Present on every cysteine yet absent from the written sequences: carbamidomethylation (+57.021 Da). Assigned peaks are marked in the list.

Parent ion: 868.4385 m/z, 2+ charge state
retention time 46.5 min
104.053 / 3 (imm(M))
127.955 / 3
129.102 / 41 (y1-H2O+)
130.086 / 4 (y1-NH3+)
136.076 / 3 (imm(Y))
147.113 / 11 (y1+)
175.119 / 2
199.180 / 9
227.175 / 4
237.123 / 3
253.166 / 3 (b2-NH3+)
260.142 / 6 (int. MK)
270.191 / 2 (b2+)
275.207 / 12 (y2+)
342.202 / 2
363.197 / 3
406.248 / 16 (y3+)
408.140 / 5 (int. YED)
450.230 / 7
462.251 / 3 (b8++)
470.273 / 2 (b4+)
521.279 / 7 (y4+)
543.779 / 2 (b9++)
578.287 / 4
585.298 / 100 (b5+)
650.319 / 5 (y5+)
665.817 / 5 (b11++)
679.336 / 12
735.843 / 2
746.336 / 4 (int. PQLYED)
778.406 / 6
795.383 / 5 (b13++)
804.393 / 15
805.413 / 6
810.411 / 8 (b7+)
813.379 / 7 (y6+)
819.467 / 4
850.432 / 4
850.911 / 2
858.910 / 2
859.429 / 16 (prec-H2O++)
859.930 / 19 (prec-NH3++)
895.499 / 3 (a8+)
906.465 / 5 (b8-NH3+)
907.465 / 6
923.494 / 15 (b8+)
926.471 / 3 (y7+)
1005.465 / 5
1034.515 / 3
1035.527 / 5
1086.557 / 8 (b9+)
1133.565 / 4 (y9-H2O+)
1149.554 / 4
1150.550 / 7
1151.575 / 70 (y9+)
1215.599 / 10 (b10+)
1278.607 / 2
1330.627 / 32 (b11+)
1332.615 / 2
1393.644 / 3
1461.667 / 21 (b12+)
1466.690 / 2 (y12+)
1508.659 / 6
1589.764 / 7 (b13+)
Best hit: LREADPQLYEDMKK
Estimated probability: 0.99
Mods: none; Calculated mass: 1734.8611 Da; Error: +0.8 ppm; Intensity explained: 78%; Cleavages seen: 10 of 13; Observed mass: 1734.862 Da; Residues the ladder does not order: L1-R2, E3-A4, P6-Q7

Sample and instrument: Proteins were proteolysed with trypsin. The spectra come from Orbitrap Exploris 480, and fragmentation was by HCD.